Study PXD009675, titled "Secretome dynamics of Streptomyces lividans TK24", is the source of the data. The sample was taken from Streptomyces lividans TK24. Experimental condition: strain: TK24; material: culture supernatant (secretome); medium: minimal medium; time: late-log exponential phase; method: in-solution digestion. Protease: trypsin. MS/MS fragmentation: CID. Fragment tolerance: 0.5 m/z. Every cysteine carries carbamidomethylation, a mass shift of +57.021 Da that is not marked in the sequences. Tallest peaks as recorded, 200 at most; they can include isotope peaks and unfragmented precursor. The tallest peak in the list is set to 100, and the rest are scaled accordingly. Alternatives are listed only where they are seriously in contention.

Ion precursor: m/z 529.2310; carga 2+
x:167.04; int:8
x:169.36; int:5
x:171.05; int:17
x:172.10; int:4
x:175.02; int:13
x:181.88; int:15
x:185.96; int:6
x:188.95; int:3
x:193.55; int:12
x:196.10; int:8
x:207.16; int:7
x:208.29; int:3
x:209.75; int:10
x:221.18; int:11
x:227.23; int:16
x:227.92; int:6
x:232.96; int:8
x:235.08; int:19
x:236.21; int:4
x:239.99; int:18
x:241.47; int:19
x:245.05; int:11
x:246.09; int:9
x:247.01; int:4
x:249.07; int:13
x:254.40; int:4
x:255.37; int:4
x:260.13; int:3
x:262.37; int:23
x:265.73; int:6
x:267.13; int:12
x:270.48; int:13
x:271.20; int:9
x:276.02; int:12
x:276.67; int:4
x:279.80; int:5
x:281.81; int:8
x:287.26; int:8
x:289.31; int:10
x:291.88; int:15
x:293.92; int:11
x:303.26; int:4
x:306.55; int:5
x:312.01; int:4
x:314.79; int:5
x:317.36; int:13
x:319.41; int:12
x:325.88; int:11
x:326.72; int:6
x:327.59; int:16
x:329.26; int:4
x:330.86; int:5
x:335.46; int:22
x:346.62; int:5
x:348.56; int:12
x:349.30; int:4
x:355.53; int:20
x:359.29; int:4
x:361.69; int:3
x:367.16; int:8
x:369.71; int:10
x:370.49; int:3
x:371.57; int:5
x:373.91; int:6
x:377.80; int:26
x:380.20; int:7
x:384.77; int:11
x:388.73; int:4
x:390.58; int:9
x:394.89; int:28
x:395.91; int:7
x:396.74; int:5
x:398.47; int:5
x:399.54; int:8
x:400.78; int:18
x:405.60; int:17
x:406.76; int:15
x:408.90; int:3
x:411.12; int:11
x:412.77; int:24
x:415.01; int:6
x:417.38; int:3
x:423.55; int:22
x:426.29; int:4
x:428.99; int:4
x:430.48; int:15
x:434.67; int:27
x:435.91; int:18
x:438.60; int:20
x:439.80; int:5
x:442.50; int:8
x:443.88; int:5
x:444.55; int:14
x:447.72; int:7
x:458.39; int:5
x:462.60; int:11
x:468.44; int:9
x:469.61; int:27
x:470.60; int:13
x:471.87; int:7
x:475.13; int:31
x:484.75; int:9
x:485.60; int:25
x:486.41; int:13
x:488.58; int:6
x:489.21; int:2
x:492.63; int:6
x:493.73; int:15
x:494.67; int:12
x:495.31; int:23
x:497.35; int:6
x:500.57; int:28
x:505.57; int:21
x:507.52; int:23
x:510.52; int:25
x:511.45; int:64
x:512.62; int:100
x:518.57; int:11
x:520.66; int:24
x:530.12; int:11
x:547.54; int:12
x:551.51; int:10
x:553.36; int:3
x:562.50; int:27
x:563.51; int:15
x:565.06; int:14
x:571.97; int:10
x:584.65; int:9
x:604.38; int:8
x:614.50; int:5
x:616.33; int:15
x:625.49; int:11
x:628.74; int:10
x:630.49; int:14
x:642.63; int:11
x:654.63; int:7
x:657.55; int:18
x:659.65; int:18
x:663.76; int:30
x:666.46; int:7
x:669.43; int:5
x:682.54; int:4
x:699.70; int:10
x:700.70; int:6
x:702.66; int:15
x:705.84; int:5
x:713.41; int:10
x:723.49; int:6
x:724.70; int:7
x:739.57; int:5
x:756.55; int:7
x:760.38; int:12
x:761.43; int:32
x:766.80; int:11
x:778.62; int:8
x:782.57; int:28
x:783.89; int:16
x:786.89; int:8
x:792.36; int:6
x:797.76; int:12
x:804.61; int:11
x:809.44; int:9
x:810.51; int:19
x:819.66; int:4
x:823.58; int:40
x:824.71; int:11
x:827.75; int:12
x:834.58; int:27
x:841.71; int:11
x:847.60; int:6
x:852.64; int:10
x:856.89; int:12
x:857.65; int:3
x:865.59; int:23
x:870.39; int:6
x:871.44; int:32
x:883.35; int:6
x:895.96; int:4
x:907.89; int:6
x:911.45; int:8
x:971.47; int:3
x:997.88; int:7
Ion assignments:
- y2+, 335.46
- y4+, 505.57
- y5+, 562.50
- y7+, 823.58
- b5+, 553.36
- b7+, 723.49
- b8-H2O+, 865.59
- precursor-H2O++, 520.66
- y7+ isotope, 824.71
Candidate sequences:
1. SFCTGAVCR	probable, 90%
Mods: only the fixed ones
Formula: C42H68N14O14S2
Precursor mass error: -0.6 ppm
Matched intensity: 8%
Cleavages seen: 4 of 8
Protein: Tat pathway signal sequence domain protein (SLIV_14700, A0ABM5R123)
Residues: 237-245
Species: Streptomyces lividans
Observed mass: 1056.447 Da
Order not shown by the fragments: S1-F2, C3-T4, A6-V7, C8-R9